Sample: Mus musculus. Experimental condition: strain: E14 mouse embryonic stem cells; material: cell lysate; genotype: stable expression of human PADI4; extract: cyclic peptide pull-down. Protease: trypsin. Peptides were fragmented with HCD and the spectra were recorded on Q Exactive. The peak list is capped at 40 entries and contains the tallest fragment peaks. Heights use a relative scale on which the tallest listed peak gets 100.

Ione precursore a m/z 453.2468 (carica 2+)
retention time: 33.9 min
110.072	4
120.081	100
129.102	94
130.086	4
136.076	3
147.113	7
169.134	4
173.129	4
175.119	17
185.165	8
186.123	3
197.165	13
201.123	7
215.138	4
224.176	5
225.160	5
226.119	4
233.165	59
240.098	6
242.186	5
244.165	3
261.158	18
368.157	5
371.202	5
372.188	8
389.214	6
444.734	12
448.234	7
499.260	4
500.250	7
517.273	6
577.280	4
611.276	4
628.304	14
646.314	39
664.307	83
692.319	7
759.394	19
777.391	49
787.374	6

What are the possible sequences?
KLSEC[+57.0215]LR (0.99)

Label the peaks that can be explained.
175.119: y_1
224.176: b_2-18
225.160: b_2-17
242.186: b_2
444.734: prec-17(2+)
448.234: y_3
577.280: y_4
664.307: y_5
777.391: y_6
Probable co-eluting peptide: FLEQQNK (2+), giving y_1 147.113, b_2 261.158, y_3 389.214, y_4 517.273, y_5 646.314, y_6 759.394